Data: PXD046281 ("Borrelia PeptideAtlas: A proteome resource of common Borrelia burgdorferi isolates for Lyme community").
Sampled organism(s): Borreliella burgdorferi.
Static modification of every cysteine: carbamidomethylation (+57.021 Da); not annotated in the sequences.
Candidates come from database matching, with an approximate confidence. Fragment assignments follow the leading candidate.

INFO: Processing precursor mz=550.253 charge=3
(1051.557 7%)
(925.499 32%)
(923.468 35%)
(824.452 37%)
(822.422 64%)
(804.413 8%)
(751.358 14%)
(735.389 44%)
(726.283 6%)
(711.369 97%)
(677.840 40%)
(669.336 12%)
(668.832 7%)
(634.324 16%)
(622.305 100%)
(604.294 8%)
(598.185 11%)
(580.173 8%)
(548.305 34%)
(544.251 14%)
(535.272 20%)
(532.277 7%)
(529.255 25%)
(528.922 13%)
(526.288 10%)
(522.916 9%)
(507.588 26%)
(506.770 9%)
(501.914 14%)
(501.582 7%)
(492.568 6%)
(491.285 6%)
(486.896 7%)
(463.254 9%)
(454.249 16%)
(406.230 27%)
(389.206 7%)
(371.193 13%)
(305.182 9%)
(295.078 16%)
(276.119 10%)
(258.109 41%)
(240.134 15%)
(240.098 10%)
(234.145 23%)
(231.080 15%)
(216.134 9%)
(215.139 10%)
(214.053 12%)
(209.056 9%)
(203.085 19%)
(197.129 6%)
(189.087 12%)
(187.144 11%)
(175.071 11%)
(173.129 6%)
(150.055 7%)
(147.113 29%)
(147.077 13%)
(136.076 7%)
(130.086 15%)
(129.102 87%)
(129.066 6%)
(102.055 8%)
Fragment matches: 147.113 (y1 +K); 234.145 (y2 +S); 305.182 (y3 +A); 406.230 (y4 +T); 535.272 (y5 +E); 622.305 (y6 +S); 735.389 (y7 +L); 822.422 (y8 +S); 923.468 (y9 +T); 1051.557 (y10 +K); 526.288 (y10²⁺); 634.324 (y12²⁺ +SE); 677.840 (y13²⁺ +S); 751.358 (y14²⁺ +M(+15.99)); 295.078 (b2 +M(+15.99)M(+15.99)); 598.185 (b5 +SSE); 726.283 (b6 +K); 129.102 (y1-H2O); 130.086 (y1-NH3); 216.134 (y2-H2O); 389.206 (y4-NH3); 604.294 (y6-H2O); 804.413 (y8-H2O); 668.832 (y13-H2O²⁺); 231.080 (b2-CH4SO); 580.173 (b5-H2O); 528.922 (p-CH4SO³⁺); 544.251 (p-H2O³⁺); 147.077 (internal-SS-CO); 175.071 (internal-SS); 189.087 (internal-TS); 102.055 (immonium E); 529.255 (p-CH4SO³⁺ isotope)
Interpretation: M(+15.99)M(+15.99)SSEKTSLSETASK (99%)
Mods: oxidation on M1 and oxidation on M2; Share of listed intensity explained: 59%